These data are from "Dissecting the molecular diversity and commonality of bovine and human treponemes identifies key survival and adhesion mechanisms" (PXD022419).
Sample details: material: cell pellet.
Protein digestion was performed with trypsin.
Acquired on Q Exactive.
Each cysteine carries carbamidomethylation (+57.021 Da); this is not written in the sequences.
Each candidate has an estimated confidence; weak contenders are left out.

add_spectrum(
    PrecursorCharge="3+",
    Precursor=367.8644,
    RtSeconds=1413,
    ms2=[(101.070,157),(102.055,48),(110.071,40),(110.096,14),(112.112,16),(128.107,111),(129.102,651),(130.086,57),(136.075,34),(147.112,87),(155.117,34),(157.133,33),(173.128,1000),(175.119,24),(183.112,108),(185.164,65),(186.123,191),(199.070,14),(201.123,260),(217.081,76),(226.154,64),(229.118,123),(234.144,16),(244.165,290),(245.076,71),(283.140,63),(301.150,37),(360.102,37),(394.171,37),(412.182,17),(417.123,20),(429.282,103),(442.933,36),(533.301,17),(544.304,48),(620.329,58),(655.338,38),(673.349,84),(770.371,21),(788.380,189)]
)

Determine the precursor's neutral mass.
Taking the proton mass 1.00728 off the m/z and then multiplying by 3 gives 1100.571 Da.

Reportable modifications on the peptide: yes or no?
Yes (deamidation on N6).

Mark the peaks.
immonium E (102.055); y1-H2O (129.102); y1-NH3 (130.086); y1 (147.112); a2 (173.128); b2-H2O (183.112); internal GK (186.123); b2 (201.123); internal DE-CO (217.081); y2-H2O (226.154); internal LD (229.118); y2 (244.165); internal DE (245.076); internal N[Deamidated]GK (301.150); internal DEN[Deamidated] (360.102); internal DEN[Deamidated]G (417.123); y4 (429.282); y5 (544.304); y6-H2O (655.338); y6 (673.349); y7-H2O (770.371); y7 (788.380)

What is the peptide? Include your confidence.
TVLDEN[Deamidated]GKPK (0.99)